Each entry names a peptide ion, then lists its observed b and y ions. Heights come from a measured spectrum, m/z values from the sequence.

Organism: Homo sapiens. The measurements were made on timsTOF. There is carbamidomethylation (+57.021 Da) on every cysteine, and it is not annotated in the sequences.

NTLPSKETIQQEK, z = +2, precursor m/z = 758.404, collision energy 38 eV
216.098	50	b2
276.155	28	y2
329.182	18	b3
404.214	53	y3
532.273	58	y4
645.357	6	y5
746.404	53	y6
770.404	100	b7
875.447	25	y7
984.536	45	b9
1003.542	18	y8
1090.574	6	y9
1112.595	44	b10
1187.627	6	y10

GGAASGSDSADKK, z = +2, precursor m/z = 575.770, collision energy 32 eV
257.124	57	b4
344.156	80	b5
390.235	67	y3
401.178	77	b6
603.237	46	b8
663.331	18	y6
750.363	63	y7
807.384	85	y8
876.333	20	b11
894.416	100	y9
965.453	36	y10
1036.491	44	y11

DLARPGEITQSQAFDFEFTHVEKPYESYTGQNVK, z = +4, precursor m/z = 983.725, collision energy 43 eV
456.257	47	b4
477.256	70	b9^2+
541.285	100	b10^2+
553.309	39	b5
584.801	87	b11^2+
643.307	53	y11^2+
646.352	56	y6
648.831	74	b12^2+
684.349	31	b13^2+
739.373	60	b7
809.415	52	y7
852.457	62	b8
896.447	29	y8
953.505	52	b9
1013.997	92	y17^2+
1078.518	81	y18^2+
1152.053	62	y19^2+
1168.596	54	b11
1188.553	49	y10
1209.566	58	y20^2+
1283.100	82	y21^2+
1318.619	62	y22^2+
1324.143	62	b23^2+
1426.164	49	y24^2+